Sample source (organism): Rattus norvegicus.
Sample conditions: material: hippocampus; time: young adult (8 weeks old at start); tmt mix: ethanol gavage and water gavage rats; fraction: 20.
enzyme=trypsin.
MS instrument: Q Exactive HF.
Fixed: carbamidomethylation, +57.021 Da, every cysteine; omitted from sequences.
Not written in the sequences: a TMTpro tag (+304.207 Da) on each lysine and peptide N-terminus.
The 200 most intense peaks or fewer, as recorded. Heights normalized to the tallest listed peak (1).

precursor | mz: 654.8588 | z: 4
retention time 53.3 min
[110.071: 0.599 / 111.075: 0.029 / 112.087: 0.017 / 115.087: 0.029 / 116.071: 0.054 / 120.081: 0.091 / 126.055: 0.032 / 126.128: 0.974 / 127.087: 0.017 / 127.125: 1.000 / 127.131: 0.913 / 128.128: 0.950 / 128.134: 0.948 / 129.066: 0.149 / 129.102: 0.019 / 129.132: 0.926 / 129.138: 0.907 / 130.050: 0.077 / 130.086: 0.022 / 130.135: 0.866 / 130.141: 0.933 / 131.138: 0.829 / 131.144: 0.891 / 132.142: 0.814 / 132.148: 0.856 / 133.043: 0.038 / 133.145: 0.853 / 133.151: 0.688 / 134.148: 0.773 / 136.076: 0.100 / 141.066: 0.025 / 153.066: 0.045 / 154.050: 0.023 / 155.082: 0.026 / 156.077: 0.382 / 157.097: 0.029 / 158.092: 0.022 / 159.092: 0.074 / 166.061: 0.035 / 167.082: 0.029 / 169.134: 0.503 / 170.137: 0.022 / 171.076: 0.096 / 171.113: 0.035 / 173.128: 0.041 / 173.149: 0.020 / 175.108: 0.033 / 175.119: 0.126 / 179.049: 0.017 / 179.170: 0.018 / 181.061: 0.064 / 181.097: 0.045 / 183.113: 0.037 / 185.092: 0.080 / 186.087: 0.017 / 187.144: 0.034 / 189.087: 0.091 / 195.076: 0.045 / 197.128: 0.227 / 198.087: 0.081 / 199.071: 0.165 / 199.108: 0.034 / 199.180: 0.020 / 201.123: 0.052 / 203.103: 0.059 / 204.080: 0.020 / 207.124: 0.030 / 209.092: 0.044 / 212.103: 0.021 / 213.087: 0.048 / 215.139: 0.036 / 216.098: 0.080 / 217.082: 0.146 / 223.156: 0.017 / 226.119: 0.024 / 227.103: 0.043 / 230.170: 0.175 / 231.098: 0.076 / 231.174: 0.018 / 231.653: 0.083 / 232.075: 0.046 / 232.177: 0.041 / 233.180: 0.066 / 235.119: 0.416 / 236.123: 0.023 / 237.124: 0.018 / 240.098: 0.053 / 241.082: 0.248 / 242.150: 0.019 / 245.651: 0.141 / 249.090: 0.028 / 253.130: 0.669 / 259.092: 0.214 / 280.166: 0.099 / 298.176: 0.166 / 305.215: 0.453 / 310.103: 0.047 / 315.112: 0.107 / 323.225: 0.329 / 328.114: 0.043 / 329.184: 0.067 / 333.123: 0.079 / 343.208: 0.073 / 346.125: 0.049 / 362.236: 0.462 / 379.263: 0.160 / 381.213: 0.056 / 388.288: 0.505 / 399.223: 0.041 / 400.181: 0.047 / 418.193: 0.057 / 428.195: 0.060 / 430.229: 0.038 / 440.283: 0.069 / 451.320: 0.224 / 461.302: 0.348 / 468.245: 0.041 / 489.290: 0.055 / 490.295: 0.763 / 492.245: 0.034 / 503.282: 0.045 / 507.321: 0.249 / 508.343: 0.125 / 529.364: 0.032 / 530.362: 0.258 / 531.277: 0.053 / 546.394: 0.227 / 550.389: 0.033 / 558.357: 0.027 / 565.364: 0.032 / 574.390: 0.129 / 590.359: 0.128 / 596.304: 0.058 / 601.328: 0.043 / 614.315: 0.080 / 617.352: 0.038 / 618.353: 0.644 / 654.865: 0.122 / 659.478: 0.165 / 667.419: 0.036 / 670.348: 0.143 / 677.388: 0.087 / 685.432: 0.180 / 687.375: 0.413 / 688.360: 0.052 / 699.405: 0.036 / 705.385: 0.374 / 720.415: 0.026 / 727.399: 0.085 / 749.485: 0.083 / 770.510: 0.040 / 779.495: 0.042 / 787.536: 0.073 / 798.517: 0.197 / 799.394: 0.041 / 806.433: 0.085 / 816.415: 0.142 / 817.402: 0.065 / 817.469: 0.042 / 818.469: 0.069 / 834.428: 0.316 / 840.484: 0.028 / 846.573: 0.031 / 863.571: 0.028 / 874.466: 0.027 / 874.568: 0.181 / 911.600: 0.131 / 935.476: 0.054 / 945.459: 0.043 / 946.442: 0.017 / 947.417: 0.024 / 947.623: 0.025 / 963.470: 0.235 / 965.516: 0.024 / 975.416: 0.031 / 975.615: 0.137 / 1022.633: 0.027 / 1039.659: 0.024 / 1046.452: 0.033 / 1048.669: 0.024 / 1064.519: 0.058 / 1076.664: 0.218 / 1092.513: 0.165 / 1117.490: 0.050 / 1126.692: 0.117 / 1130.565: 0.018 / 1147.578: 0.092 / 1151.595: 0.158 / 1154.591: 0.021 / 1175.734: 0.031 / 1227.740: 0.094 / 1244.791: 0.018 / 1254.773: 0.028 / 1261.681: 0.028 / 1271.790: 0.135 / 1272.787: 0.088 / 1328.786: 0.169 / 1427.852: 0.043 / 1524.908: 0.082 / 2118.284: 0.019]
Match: GQQSEEEPVTTSQLLKPH
Estimated probability: 99%
Modified residues: only the fixed ones
Calculated monoisotopic mass: 2615.4052 Da
Precursor mass error: +0.3 ppm
Intensity explained: 69%
Backbone bonds with an ion: 17 of 17
Protein match: E3 ubiquitin-protein ligase UBR4 (Ubr4, Q2TL32)
Termini: one end was not made by the enzyme
Peak assignments: 127.125 tag reporter, 126.128 tag reporter, 128.128 tag reporter, 128.134 tag reporter, 130.141 tag reporter, 129.132 tag reporter, 127.131 tag reporter, 129.138 tag reporter, 131.144 tag reporter, 130.135 tag reporter, 132.148 tag reporter, 133.145 tag reporter, 131.138 tag reporter, 132.142 tag reporter, 134.148 tag reporter, 490.295 b2, 133.151 tag reporter, 253.130 y2, 618.353 b3, 110.071 imm H, 362.236 b1, 305.215 whole tag, 235.119 y2-H2O, 687.375 b4-H2O, 156.077 y1, 705.385 b4, 834.428 b5, 963.470 b6, 798.517 y4, 685.432 y3, 1328.786 y9, 298.176 int(PVT), 1092.513 b7, 659.478 int(LLK), 816.415 b5-H2O, 911.600 y5, 590.359 a3, 1126.692 y7, 280.166 int(PVT-H2O), 1227.740 y8, 677.388 a4, 806.433 a5, 1524.908 y11, 614.315 int(PVTTSQ), 787.536 int(QLLK), 818.469 y12-H2O²⁺, 329.184 int(SQL), 817.402 b5-NH3, 1064.519 a7, 418.193 int(TTSQ), 935.476 a6, 688.360 b4-NH3, 346.125 int(SEE), 945.459 b6-H2O, 328.114 int(SEE-H2O), 1427.852 y10, 601.328 b3-NH3, 399.223 int(PVTT), 430.229 int(TSQL), 667.419 y3-H2O, 111.075 imm H 13C, 1022.633 y6-NH3, 1039.659 y6, 236.123 y2-H2O 13C, 946.442 b6-NH3